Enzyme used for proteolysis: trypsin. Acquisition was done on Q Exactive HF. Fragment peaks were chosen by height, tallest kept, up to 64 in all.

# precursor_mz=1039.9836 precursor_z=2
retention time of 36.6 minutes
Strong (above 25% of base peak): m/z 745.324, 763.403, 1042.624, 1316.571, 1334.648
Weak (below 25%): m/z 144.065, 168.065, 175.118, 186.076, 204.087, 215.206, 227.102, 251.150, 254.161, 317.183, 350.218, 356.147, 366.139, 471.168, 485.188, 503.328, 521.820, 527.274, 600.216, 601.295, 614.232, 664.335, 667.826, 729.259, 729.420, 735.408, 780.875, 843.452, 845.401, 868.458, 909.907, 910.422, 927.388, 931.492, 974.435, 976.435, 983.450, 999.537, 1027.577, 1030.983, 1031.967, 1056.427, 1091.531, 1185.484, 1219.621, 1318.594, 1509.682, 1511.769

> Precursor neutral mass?
2077.953 Da, which is the difference m/z − 1.00728 multiplied by 2.

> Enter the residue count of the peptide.
17 amino acid residues.

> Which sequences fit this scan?
RPC[Carbamidomethyl]LHVPAC[Carbamidomethyl]KDPEEEEL [0.99]

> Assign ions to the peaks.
[(763.403, "b6"), (1334.648, "b11"), (745.324, "y6"), (1316.571, "y11"), (974.435, "b16^2+"), (735.408, "a6"), (1219.621, "b10"), (909.907, "b15^2+"), (1030.983, "parent-H2O^2+"), (664.335, "b5"), (845.401, "b14^2+"), (251.150, "int. LH"), (614.232, "int. PEEEE"), (356.147, "int. PEE"), (780.875, "b13^2+"), (1091.531, "b9"), (254.161, "b2"), (485.188, "int. PEEE"), (667.826, "b11^2+"), (931.492, "b8"), (350.218, "int. LHV"), (527.274, "b4"), (227.102, "int. PE")]

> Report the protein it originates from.
Properdin (CFP, P27918), residues 453 to 469.

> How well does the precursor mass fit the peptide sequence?
Calc. m/z 1039.9853, error -1.7 ppm.

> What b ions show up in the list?
b2, b4, b5, b6, b8, b9, b10, b11, b13, b14, b15 and b16.